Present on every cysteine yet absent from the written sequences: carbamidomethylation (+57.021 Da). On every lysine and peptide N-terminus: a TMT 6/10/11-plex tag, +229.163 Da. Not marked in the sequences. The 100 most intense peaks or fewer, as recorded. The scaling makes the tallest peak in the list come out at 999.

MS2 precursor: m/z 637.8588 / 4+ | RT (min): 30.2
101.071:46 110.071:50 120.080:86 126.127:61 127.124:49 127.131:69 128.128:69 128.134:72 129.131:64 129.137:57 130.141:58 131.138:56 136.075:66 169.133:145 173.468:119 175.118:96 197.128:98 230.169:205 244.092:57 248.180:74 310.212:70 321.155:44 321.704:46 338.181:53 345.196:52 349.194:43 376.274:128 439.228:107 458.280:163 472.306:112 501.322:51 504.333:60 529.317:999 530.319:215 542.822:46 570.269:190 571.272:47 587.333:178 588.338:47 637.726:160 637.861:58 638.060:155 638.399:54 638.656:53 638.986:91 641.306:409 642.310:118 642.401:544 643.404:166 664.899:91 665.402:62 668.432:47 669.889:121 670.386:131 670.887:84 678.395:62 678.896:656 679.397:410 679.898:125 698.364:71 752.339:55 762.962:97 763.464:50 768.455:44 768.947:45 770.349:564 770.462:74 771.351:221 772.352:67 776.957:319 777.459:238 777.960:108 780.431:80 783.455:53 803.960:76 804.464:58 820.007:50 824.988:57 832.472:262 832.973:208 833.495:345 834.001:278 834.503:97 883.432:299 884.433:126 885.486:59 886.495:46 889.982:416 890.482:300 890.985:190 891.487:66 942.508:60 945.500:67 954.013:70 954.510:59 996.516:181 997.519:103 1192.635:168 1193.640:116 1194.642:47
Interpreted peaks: 175.118 [y1+ +R] | 338.181 [y2+ +Y] | 439.228 [y3+ +T] | 570.269 [y4+ +M] | 641.306 [y5+ +A] | 321.155 [y5++] | 770.349 [y6+ +E] | 883.432 [y7+ +I] | 996.516 [y8+ +L] | 1192.635 [y10+ +PV] | 803.960 [y12++ +GK] | 832.472 [y13++ +G] | 889.982 [y14++ +D] | 954.013 [y15++ +Q] | 345.196 [b1+ +D] | 458.280 [b2+ +L] | 529.317 [b3+ +A] | 642.401 [b4+ +L] | 770.462 [b5+ +Q] | 885.486 [b6+ +D] | 942.508 [b7+ +G] | 678.896 [b9++ +GK] | 776.957 [b11++ +PV] | 833.495 [b12++ +L] | 752.339 [y6-H2O+] | 945.500 [y15-NH3++] | 669.889 [b9-H2O++] | 670.386 [b9-NH3++] | 824.988 [b12-NH3++] | 501.322 [a3+] | 637.861 [p++++] | 169.133 [int(PV-CO)] | 197.128 [int(PV)] | 244.092 [int(QD)] | 310.212 [int(PVL)] | 472.306 [int(GGK)] | 587.333 [int(DGGK)] | 101.071 [immonium Q] | 136.075 [immonium Y] | 230.169 [tag ion] | 126.127 [reporter] | 127.124 [reporter] | 127.131 [reporter] | 128.128 [reporter] | 128.134 [reporter] | 129.131 [reporter] | 129.137 [reporter] | 130.141 [reporter] | 131.138 [reporter] | 530.319 [b3+ iso1] | 571.272 [y4+ iso1] | 588.338 [int(DGGK) iso1] | 642.310 [y5+ iso1] | 643.404 [b4+ iso1] | 670.887 [b9-NH3++ iso1] | 679.397 [b9++ iso1] | 679.898 [b9++ iso2] | 771.351 [y6+ iso1] | 772.352 [y6+ iso2] | 777.459 [b11++ iso1] | 777.960 [b11++ iso2] | 804.464 [y12++ iso1] | 832.973 [y13++ iso1] | 834.001 [b12++ iso1] | 834.503 [b12++ iso2] | 884.433 [y7+ iso1] | 886.495 [b6+ iso1] | 890.482 [y14++ iso1] | 890.985 [y14++ iso2] | 891.487 [y14++ iso3] | 954.510 [y15++ iso1] | 997.519 [y8+ iso1] | 1193.640 [y10+ iso1] | 1194.642 [y10+ iso2]
Sequences that fit:
1) DLALQDGGKPVLIEAMTYR | almost certain, 99%
Molecular formula: C108[13C]8H192N26[15N]2O33S
Matched intensity: 86%
Bond coverage: 16 of 18
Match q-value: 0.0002
Source protein: 2-oxoisovalerate dehydrogenase subunit alpha (CTHT_0043530, G0S8V2)
Location: 326-344
Taxon: Chaetomium thermophilum
Measured neutral mass: 2547.406 Da

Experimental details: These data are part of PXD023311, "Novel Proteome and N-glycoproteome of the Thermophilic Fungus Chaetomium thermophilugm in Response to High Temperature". The sample under study is from Thermochaetoides thermophila. Sample conditions: strain: CGMCC 3.17990; material: mycelium; medium: CCM medium; time: 3 days growth; temperature: 30, 50 and 55 °C mixed in one TMT set; fraction: 10. Digest: trypsin. Instrument: Q Exactive Plus, HCD.